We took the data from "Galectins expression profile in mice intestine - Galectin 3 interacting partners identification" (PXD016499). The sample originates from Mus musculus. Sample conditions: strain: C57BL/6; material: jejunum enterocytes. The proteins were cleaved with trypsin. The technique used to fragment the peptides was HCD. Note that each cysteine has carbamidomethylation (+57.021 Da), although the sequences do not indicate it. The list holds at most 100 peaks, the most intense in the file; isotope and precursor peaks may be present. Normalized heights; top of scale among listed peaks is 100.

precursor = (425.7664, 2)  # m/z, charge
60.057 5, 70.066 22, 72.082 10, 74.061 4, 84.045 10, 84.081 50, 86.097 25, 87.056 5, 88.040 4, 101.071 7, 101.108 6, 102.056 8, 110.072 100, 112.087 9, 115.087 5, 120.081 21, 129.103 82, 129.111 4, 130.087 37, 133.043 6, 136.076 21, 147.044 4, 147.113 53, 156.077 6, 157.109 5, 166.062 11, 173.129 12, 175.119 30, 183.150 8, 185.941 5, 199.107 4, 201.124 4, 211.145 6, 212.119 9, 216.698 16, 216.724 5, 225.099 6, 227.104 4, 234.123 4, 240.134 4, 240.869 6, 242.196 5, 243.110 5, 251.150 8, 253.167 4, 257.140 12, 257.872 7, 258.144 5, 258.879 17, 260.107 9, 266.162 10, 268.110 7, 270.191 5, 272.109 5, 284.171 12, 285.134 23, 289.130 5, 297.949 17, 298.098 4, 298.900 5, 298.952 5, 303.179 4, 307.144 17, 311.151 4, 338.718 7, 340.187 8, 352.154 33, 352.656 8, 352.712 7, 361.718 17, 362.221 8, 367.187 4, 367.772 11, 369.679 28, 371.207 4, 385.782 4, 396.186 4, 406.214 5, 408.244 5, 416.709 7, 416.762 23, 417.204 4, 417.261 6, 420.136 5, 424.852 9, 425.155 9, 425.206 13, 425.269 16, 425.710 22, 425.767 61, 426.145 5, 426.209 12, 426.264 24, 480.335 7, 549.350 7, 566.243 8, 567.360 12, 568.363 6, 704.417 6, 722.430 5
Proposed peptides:
- RIPLSHK (confidence 90%)
Mods: none
Formula: C38H67N13O9
Calculated mass: 849.5185 Da
Error: -0.3 ppm
Bonds covered: 4 of 6
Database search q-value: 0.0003
Protein: Isoform 2 of N-acetylgalactosaminyltransferase 7 (Galnt7, Q80VA0-2)
Protein's organism: Mus musculus
Measured neutral mass: 849.518 Da
Ions assigned:
* 147.113 = y1
* 284.171 = y2
* 371.207 = y3
* 270.191 = b2
* 480.335 = b4
* 567.360 = b5
* 704.417 = b6
* 352.712 = b6++
* 129.103 = y1-H2O
* 130.087 = y1-NH3
* 266.162 = y2-H2O
* 253.167 = b2-NH3
* 549.350 = b5-H2O
* 129.111 = a1
* 242.196 = a2
* 416.762 = precursor-H2O++
* 425.767 = precursor++
* 70.066 = imm. P
* 84.081 = imm. K-NH3
* 86.097 = imm. L/I
* 101.108 = imm. K
* 110.072 = imm. H
* 112.087 = imm. R-NH3
* 417.261 = precursor-H2O++ 13C
* 568.363 = b5 13C